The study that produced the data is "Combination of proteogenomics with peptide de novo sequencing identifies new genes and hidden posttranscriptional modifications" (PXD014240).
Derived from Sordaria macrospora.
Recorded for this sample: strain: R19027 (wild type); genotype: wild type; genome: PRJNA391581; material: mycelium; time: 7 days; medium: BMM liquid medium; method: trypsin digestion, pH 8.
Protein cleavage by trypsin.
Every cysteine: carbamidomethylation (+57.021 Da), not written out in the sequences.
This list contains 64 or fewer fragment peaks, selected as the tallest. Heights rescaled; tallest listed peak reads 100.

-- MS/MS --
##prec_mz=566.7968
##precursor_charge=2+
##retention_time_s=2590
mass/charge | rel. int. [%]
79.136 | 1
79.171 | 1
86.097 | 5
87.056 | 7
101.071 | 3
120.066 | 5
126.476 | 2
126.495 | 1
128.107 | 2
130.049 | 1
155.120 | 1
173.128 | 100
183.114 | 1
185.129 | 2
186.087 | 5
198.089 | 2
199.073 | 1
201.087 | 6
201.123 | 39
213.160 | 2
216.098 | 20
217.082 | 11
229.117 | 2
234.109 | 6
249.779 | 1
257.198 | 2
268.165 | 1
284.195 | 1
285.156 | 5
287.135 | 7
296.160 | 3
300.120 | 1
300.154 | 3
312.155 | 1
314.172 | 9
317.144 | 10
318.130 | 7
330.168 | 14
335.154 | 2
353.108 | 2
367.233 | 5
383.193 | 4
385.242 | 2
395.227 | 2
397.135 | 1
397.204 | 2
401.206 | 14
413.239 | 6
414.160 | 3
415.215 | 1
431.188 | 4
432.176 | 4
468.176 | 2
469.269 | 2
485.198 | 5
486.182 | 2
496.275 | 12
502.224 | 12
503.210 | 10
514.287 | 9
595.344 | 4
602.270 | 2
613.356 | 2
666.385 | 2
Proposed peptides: {"TVEALVANTNT": "99%"}
PTMs: none
Calculated monoisotopic mass: 1131.5772 Da
Error: +1.7 ppm
Cleavages seen: 8 of 10
From protein: Vacuolar aminopeptidase 1 (SMACR_04402, A0A8S8ZKZ4)
Position in protein: 369-379
Precursor neutral mass: 1131.579 Da
Residues whose order the peaks leave open: T1-V2, A7-N8
Identified fragments:
mz,ion
86.10,imm L/I
87.06,imm N
120.07,y1
173.13,a2
183.11,b2-H2O
185.13,int AL
186.09,int AN
201.09,int EA
201.12,b2
213.16,int LV
216.10,y2-H2O
217.08,y2-NH3
229.12,int VE
234.11,y2
284.20,int ALV
285.16,int VAN
287.14,int ANT
296.16,int EAL-H2O
300.15,int VEA
312.16,b3-H2O
314.17,int EAL
317.14,y3-H2O
318.13,y3-NH3
330.17,b3
335.15,y3
383.19,b4-H2O
401.21,b4
413.24,int VEAL
431.19,y4-H2O
432.18,y4-NH3
496.28,b5-H2O
502.22,y5-H2O
503.21,y5-NH3
514.29,b5
595.34,b6-H2O
613.36,b6
666.39,b7-H2O